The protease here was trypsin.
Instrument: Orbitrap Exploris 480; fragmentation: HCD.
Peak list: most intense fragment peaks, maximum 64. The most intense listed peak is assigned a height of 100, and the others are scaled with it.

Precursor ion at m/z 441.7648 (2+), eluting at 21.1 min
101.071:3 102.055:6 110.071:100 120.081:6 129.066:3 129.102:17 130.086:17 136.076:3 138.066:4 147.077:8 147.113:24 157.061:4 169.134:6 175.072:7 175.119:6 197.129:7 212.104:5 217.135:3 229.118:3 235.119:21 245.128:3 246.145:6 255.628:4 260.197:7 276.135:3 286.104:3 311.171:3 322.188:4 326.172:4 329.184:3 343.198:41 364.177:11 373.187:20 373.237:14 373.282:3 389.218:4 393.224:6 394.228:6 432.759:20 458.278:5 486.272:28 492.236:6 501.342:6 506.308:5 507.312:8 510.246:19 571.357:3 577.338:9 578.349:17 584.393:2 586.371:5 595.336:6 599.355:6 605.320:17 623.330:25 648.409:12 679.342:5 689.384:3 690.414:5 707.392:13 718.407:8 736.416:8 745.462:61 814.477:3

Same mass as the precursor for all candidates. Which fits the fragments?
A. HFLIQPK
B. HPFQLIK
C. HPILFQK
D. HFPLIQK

B, sequence HPFQLIK.

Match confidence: firm, 99%
Fragment assignments: [(147.11, "y(1)"), (260.20, "y(2)"), (373.28, "y(3)"), (501.34, "y(4)"), (648.41, "y(5)"), (745.46, "y(6)"), (373.24, "y(6)^2"), (235.12, "b(2)"), (510.25, "b(4)"), (255.63, "b(4)^2"), (623.33, "b(5)"), (736.42, "b(6)"), (129.10, "y(1)-18"), (130.09, "y(1)-17"), (364.18, "b(3)-18"), (492.24, "b(4)-18"), (605.32, "b(5)-18"), (718.41, "b(6)-18"), (595.34, "a(5)"), (432.76, "precursor-18^2"), (217.14, "int PF-28"), (245.13, "int PF"), (276.14, "int FQ"), (373.19, "int PFQ"), (389.22, "int FQL"), (486.27, "int PFQL"), (599.36, "int PFQLI"), (101.07, "immonium Q"), (110.07, "immonium H"), (120.08, "immonium F")]